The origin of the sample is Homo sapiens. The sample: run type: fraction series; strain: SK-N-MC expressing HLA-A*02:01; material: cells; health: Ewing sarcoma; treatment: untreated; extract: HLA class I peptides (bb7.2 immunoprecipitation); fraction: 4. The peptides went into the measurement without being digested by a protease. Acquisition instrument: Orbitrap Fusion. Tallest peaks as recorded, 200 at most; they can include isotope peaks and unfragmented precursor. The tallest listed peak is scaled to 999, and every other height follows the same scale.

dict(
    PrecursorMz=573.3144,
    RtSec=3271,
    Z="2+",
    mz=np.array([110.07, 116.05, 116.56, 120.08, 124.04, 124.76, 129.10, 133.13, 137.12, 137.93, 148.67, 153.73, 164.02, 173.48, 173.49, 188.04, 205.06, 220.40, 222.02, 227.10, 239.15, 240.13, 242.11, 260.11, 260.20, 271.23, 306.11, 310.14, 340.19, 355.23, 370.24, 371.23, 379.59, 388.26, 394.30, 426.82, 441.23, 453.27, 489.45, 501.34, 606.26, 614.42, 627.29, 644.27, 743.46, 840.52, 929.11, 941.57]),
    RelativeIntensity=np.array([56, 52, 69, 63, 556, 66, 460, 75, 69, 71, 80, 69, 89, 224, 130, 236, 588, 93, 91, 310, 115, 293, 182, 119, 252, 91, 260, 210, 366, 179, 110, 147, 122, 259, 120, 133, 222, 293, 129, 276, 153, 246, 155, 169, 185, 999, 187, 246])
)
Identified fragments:
| m/z | ion |
|---|---|
| 260.20 | y2 |
| 388.26 | y3 |
| 501.34 | y4 |
| 614.42 | y5 |
| 743.46 | y6 |
| 840.52 | y7 |
| 941.57 | y8 |
| 205.06 | b2 |
| 306.11 | b3 |
| 370.24 | y3-H2O |
| 371.23 | y3-NH3 |
| 242.11 | b3-CH4SO |
| 340.19 | int. PEI |
| 355.23 | int. IIQ |
| 441.23 | int. TPEI |
| 453.27 | int. PEII |
Match: GM[+15.9949]TPEIIQKL
Probability: 99%
Other contenders: none in contention
PTMs: oxidation on M2
Elemental formula: C50H88N12O16S
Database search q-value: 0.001
Measured neutral mass: 1144.614 Da
Order not fixed by the main ion series: G1-M2, K9-L10